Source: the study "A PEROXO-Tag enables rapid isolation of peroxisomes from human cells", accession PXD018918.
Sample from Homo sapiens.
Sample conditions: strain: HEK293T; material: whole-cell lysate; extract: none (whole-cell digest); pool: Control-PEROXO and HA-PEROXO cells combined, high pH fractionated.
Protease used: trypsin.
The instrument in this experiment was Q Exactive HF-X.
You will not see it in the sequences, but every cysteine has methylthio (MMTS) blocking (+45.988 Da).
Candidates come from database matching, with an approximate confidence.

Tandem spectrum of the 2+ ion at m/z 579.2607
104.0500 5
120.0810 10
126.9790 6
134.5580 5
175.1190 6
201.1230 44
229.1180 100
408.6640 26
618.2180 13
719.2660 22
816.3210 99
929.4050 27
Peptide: VELPTCMYR (99%)
Share of listed intensity explained: 93%
Bond coverage: 5 of 8
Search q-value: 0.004
From protein: Aminoacyl tRNA synthase complex-interacting multifunctional protein 2 (AIMP2, Q13155)
Residues: 18-26
Taxon: Homo sapiens
Order not shown by the fragments: V1-E2, C6-Y8
Fragment matches: 175.12 is y1 | 201.12 is a2 | 229.12 is b2 | 408.66 is y6^2 | 618.22 is y4 | 719.27 is y5 | 816.32 is y6 | 929.41 is y7